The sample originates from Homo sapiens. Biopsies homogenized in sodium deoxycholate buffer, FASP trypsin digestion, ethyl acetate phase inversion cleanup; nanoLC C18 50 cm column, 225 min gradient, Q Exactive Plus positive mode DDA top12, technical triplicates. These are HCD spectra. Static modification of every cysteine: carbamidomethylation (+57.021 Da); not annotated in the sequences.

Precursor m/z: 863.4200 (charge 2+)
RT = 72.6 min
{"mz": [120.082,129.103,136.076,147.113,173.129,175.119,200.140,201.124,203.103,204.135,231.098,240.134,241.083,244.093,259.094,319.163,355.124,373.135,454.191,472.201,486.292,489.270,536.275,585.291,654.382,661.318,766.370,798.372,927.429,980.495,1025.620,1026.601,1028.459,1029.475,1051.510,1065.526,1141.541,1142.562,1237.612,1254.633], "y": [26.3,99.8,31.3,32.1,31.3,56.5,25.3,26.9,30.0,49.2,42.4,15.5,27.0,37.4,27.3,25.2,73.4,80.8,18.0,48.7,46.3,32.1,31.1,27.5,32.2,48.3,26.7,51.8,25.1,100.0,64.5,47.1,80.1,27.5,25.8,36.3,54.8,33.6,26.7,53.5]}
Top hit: EDQVLITEHGDLGN(deam)GK
Match confidence: 0.99
Alternatives: nothing close
Molecular formula: C72H116N20O29 | Matched intensity: 58% | Bond coverage: 11 of 15 | Source protein: F-actin-capping protein subunit alpha-2 (CAPZA2, P47755) | Measured neutral mass: 1724.825 Da | Residues whose order the peaks leave open: E1-Q3, G10-D11, L12-G13
Matched peaks: 129.103 y1-18; 147.113 y1; 203.103 internal-TE-28; 204.135 y2; 231.098 internal-TE; 244.093 internal-DQ; 319.163 y3; 355.124 b3-18; 373.135 b3; 454.191 b4-18; 472.201 b4; 489.270 y5; 585.291 b5; 661.318 y7; 798.372 y8; 927.429 y9; 1028.459 y10; 1065.526 b9; 1141.541 y11; 1237.612 y12-17; 1254.633 y12